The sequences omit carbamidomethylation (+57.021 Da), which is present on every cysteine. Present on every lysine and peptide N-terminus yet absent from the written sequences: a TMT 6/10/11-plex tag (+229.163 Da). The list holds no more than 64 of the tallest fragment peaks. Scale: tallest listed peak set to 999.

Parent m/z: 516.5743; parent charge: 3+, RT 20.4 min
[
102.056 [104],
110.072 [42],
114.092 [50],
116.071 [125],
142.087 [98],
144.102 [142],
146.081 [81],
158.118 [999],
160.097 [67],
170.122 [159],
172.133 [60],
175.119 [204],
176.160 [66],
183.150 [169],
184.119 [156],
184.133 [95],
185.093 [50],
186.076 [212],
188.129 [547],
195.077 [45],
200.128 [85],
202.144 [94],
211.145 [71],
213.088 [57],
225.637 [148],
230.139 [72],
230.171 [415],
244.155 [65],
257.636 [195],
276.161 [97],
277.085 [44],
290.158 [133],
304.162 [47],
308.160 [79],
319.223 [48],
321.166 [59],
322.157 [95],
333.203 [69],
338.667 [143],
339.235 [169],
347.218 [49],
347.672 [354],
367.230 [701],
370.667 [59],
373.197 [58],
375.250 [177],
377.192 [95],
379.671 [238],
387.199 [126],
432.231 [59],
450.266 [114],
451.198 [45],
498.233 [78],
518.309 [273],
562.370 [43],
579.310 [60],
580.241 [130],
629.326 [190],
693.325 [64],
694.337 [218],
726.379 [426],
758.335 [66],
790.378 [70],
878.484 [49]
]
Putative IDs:
- HM[+15.9949]EDPLEM[+15.9949]ER: 0.99
PTMs: oxidation on M2 and oxidation on M8
Chemical formula: C60[13C]4H103N16[15N]O23S2
Calculated mass: 1546.6959 Da
Error: +3.4 ppm
Explained intensity: 42%
Bonds covered: 9 of 9
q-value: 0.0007
Taxon: Mus musculus
Precursor neutral mass: 1546.701 Da
Peak identities:
immonium E	102.056
immonium H	110.072
y1	175.119
b1++	184.119
whole tag	230.171
b2++	257.636
y2	304.162
b3++	322.157
a1	339.235
b1	367.230
b4-H2O++	370.667
b4++	379.671
y3-CH4SO	387.199
b2-CH4SO	450.266
y3	451.198
b3-CH4SO	579.310
y4	580.241
y5-CH4SO	629.326
y5	693.325
b4-CH4SO	694.337
y6-CH4SO	726.379
b4	758.335
y6	790.378

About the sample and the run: Sample origin: Mus musculus. Conditions of this sample: strain: C57BL/6 background; material: tibialis anterior muscle; health: mixed: healthy and Duchenne muscular dystrophy models; time: 16 weeks of age; multiplexed genotypes: wild type, mdx, mdx52 (3 mice each); fraction: IEF fraction 40. The protein sample was treated with trypsin for digestion. Peptides were fragmented with HCD and the spectra were recorded on Q Exactive.